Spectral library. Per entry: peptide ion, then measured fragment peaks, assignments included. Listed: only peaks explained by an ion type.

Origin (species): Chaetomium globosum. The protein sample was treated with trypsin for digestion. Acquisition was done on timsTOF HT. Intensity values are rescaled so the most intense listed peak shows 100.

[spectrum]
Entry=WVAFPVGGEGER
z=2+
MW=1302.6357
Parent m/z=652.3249
#m/e;Relative intensity (%);assignment
258.160;24;a2
286.156;23;b2
287.135;2;y2-NH3
304.162;2;y2
316.165;2;int. AFP
357.192;48;b3
361.186;4;y3
400.700;9;y8²⁺
474.237;5;y9²⁺
476.266;17;a4
504.263;19;b4
547.248;7;y5
559.289;3;y11²⁺
604.265;19;y6
643.814;15;precursor-NH3²⁺
703.337;9;y7
782.376;6;y8-H2O
783.369;5;y8-NH3
800.390;100;y8
947.453;22;y9
1018.498;57;y10
1117.557;3;y11
Confidence: secure